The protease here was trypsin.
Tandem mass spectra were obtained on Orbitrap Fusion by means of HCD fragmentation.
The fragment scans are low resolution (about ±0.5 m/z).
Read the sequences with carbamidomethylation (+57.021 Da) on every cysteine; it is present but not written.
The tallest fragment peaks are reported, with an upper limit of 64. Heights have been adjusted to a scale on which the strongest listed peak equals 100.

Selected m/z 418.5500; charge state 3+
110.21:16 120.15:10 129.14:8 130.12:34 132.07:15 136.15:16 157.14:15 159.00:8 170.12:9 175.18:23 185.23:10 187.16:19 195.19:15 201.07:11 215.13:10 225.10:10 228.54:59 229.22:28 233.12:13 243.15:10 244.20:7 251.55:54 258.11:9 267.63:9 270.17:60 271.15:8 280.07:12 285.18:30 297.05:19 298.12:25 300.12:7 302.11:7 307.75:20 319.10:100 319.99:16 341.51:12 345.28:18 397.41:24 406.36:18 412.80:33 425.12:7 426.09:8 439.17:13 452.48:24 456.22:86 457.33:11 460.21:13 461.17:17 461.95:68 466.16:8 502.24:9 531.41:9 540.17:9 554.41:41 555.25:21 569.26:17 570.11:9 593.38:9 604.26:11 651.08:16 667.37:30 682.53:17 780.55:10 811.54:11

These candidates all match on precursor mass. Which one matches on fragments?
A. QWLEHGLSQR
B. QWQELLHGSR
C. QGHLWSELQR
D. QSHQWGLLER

It's B: QWQELLHGSR. b and y ion matches: 3 for A, 12 for B, 3 for C and 3 for D.

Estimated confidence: secure, 99%
Annotated peaks:
110.21 → immonium H
157.14 → y_1-H2O
159.00 → immonium W
175.18 → y_1
228.54 → y_6³⁺ or y_4²⁺
285.18 → y_5²⁺
297.05 → b_2-H2O
298.12 → b_2-NH3
302.11 → y_3-NH3
319.10 → y_3
406.36 → y_7²⁺
412.80 → parent-H2O³⁺
425.12 → b_3-H2O
426.09 → b_3-NH3
439.17 → y_4-NH3
456.22 → y_4
457.33 → y_4+i
540.17 → b_9²⁺
569.26 → y_5
570.11 → y_5+i
682.53 → y_6
811.54 → y_7